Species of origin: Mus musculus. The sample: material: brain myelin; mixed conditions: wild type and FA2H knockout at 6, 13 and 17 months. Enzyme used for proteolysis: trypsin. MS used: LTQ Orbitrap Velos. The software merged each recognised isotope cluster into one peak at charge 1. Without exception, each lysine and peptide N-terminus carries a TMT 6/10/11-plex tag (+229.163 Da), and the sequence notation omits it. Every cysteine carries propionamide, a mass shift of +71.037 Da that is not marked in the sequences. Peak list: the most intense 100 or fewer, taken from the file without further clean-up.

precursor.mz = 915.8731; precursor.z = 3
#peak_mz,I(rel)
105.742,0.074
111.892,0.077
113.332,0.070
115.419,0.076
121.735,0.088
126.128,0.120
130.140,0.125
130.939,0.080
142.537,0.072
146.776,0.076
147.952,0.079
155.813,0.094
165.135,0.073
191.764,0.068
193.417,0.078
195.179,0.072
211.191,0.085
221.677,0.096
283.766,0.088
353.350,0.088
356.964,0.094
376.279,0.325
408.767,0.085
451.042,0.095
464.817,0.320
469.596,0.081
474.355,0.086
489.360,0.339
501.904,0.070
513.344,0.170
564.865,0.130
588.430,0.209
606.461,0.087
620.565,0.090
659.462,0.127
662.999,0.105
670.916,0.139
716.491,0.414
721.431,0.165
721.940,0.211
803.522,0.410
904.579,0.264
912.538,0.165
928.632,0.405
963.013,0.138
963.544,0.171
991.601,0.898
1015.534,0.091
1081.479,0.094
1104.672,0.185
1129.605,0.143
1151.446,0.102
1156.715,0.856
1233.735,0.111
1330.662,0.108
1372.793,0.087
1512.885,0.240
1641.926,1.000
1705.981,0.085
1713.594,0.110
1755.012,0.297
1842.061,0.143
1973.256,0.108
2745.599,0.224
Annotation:
376.279,y1 +K
489.360,y2 +L
588.430,y3 +V
659.462,y4 +A
716.491,y5 +G
803.522,y6 +S
904.579,y7 +T
991.601,y8 +S
1104.672,y9 +I
1233.735,y10 +E
928.632,b4
464.817,b4^2
513.344,b5^2 +P
1156.715,b6 +M
670.916,b8^2 +PS
721.431,b9^2 +T
1512.885,b10 +A
1641.926,b11 +E
1755.012,b12 +I
1842.061,b13 +S
912.538,b13-H2O^2
963.544,b14-NH3^2
2745.599,precursor
126.128,reporter ion
130.140,reporter ion
Best hit: KVLEPMPSTAEISTSGAVLK - near certain
Mods: only the fixed ones
Protein match: Contactin-1 (Cntn1, P12960)
Protein positions: 277-296
Observed mass: 2744.597 Da
Stretches of unproven order: K1-E4, P7-S8